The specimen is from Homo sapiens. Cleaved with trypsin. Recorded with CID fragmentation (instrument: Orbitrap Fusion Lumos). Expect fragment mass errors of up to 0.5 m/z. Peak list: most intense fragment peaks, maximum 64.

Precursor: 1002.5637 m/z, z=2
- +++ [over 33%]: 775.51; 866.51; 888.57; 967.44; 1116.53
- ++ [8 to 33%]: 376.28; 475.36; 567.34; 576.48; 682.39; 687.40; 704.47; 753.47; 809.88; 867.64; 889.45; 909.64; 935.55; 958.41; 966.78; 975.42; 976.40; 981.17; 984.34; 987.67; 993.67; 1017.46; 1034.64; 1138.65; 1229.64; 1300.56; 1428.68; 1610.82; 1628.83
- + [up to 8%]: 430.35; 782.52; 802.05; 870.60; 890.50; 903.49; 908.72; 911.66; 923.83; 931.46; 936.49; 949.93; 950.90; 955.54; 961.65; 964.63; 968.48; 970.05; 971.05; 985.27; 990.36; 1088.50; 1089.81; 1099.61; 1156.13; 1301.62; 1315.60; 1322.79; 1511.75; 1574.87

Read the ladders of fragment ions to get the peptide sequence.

Taking the precursor at m/z 1002.5637 with its charge of 2+, we get a neutral mass of 2003.113 Da.

y series from the C-terminal end, starting value H2O + H+ (19.018):
y1 376.28: +357.26 = K(+229.16)
y2 475.36: +99.08 = V
y3 576.48: +101.12 = T
y4 704.47: +127.99 = Q
y5 775.51: +71.04 = A
y6 888.57: +113.06 = L/I
y7 987.67: +99.10 = V
y? 1138.65: +150.98 = a stretch of undetermined residues
y? 1322.79: +184.14 = perhaps A + L/I, or P + S (order unknown)
y? 1574.87: +252.08 = perhaps D + H (order unknown)
From: last y ion; to: whole peptide (MH+); difference: 429.25 = perhaps A + E, or L/I + S, or T + V, after taking off the terminal +229.16 (order unknown)

With a proton (1.007) as the starting point, the b ladder from the N-terminus reads:
b2 430.35: +429.34 = perhaps A + E, or L/I + S, or T + V, after taking off the terminal +229.16 (order unknown)
b3 567.34: +136.99 = H
b4 682.39: +115.05 = D
b5 753.47: +71.08 = A
b6 866.51: +113.04 = L/I
b? 1017.46: +150.95 = a stretch of undetermined residues
b? 1116.53: +99.07 = V
b? 1229.64: +113.11 = L/I
b? 1300.56: +70.92 = A
b? 1428.68: +128.12 = Q
b? 1628.83: +200.15 = perhaps A + E, or L/I + S, or T + V (order unknown)
Subtracting water and the last b ion from MH+: 357.28 = K(+229.16)

Reading, N- to C-terminus: <429.34>HDAL<150.95>VLAQTVK(tmt) (unresolved stretches are given as masses). Each L may be isoleucine.

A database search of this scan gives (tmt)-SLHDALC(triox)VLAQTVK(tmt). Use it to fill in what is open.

The gap of 429.34 is (tmt)-SL, calculated 429.279.
The gap of 150.95 is C(triox), calculated 150.994.
Peptide mass: 2003.113 Da (calculated).

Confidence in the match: 0.90
Assignments:
| m/z | ion |
|---|---|
| 376.28 | y1+ |
| 475.36 | y2+ |
| 576.48 | y3+ |
| 704.47 | y4+ |
| 775.51 | y5+ |
| 888.57 | y6+ |
| 987.67 | y7+ |
| 1138.65 | y8+ |
| 1322.79 | y10+ |
| 1574.87 | y12+ |
| 430.35 | b2+ |
| 567.34 | b3+ |
| 682.39 | b4+ |
| 753.47 | b5+ |
| 866.51 | b6+ |
| 1017.46 | b7+ |
| 1116.53 | b8+ |
| 1229.64 | b9+ |
| 1300.56 | b10+ |
| 1428.68 | b11+ |
| 1628.83 | b13+ |
| 687.40 | y4-NH3+ |
| 870.60 | y6-H2O+ |
| 1511.75 | b12-H2O+ |
| 1610.82 | b13-H2O+ |
| 1088.50 | a8+ |
| 993.67 | precursor-H2O++ |
| 867.64 | b6+ iso1 |
| 889.45 | y6+ iso1 |
| 1301.62 | b10+ iso1 |